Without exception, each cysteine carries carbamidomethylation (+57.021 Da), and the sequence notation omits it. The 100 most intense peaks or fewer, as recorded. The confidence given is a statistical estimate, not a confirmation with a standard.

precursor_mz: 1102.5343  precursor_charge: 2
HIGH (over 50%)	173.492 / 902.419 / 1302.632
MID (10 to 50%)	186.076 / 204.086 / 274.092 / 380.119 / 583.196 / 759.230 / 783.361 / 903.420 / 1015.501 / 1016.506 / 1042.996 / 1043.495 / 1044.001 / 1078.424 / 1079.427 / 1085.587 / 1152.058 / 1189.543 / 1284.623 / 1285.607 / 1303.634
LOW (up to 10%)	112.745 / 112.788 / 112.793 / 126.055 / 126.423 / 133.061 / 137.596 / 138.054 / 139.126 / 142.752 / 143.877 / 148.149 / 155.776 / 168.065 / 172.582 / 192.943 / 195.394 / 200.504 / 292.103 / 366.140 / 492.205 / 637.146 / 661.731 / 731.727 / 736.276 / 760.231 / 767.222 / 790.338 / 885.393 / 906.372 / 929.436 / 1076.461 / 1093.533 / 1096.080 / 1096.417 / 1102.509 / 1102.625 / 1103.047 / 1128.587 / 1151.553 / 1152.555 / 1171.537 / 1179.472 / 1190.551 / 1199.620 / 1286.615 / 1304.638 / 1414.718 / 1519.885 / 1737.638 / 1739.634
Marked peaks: {"902.419": "y9", "1015.501": "y10", "1128.587": "y11", "1199.620": "y12", "1414.718": "y14", "790.338": "b8", "1076.461": "b11", "1189.543": "b12", "1302.632": "b13", "885.393": "y9-NH3", "1171.537": "b12-H2O", "1284.623": "b13-H2O", "1285.607": "b13-NH3", "903.420": "y9+i", "1016.506": "y10+i", "1190.551": "b12+i", "1286.615": "b13-NH3+i", "1303.634": "b13+i", "1304.638": "b13+2i"}
Putative IDs:
- NGDSGM[+15.9949]LVNTALLPDAANSNIT, about even, 60%

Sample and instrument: Proteins were subjected to digestion with trypsin. The peptide ions were fragmented by HCD; the mass spectrometer was Orbitrap Fusion.